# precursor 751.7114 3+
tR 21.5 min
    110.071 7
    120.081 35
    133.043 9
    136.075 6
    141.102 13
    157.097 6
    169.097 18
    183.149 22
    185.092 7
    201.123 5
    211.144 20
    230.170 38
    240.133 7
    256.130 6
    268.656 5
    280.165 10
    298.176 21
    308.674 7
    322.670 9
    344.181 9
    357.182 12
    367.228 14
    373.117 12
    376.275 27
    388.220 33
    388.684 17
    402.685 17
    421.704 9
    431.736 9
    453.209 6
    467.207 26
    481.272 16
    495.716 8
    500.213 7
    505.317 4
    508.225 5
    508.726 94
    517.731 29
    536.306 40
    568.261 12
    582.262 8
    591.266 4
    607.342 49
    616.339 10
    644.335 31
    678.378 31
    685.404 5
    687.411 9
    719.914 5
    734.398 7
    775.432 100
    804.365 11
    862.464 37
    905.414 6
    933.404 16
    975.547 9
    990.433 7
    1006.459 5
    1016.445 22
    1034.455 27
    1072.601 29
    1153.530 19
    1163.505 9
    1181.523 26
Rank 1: [TMT6plex]-HNYC[Carbamidomethyl]ETFPLSPAAC[Carbamidomethyl]K[TMT6plex]
Conf.: almost certain
Modified residues: a TMT 6/10/11-plex tag on the N-terminus, carbamidomethylation on C4, carbamidomethylation on C14 and a TMT 6/10/11-plex tag on K15
Bond coverage: 14 of 14
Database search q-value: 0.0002
From protein: Bifunctional arginine demethylase and lysyl-hydroxylase JMJD6 (JMJD6, Q5ZMK5)
Position in protein: 29-43
Organism: Gallus gallus
Measured neutral mass: 2252.112 Da
Order not shown by the fragments: none
What each peak is:
    110.071 7 (immonium H)
    120.081 35 (immonium F)
    133.043 9 (immonium C(cam))
    136.075 6 (immonium Y)
    141.102 13 (int. PA-CO)
    157.097 6 (int. SP-CO)
    169.097 18 (int. PA)
    183.149 22 (int. PL-CO)
    185.092 7 (int. SP)
    201.123 5 (int. LS)
    211.144 20 (int. PL)
    230.170 38 (cleaved tag)
    240.133 7 (int. PAA)
    256.130 6 (int. SPA)
    268.656 5 (y2++)
    280.165 10 (int. PLS-H2O)
    298.176 21 (int. PLS)
    308.674 7 (none)
    322.670 9 (b3++)
    344.181 9 (none)
    357.182 12 (none)
    367.228 14 (b1)
    373.117 12 (none)
    376.275 27 (y1)
    388.220 33 (y5++)
    388.684 17 (none)
    402.685 17 (b4++)
    421.704 9 (none)
    431.736 9 (y6++)
    453.209 6 (none)
    467.207 26 (b5++)
    481.272 16 (b2)
    495.716 8 (none)
    500.213 7 (none)
    505.317 4 (none)
    508.225 5 (none)
    508.726 94 (b6-H2O++)
    517.731 29 (b6++)
    536.306 40 (y2)
    568.261 12 (none)
    582.262 8 (b7-H2O++)
    591.266 4 (b7++)
    607.342 49 (y3)
    616.339 10 (a3)
    644.335 31 (b3)
    678.378 31 (y4)
    685.404 5 (none)
    687.411 9 (none)
    719.914 5 (none)
    734.398 7 (none)
    775.432 100 (y5)
    804.365 11 (b4)
    862.464 37 (y6)
    905.414 6 (a5)
    933.404 16 (b5)
    975.547 9 (y7)
    990.433 7 (none)
    1006.459 5 (a6)
    1016.445 22 (b6-H2O)
    1034.455 27 (b6)
    1072.601 29 (y8)
    1153.530 19 (a7)
    1163.505 9 (b7-H2O)
    1181.523 26 (b7)

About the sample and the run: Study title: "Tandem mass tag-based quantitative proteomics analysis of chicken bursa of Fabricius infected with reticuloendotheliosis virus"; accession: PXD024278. The biological material was derived from Gallus gallus. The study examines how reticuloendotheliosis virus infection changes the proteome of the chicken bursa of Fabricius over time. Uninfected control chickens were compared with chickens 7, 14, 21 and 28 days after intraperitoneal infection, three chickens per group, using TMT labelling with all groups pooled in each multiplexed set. Conditions of this sample: strain: specific-pathogen-free chicken; material: bursa of Fabricius; fraction: 5. enzyme=trypsin. The mass spectrometer used was Q Exactive Plus, with HCD as the fragmentation method.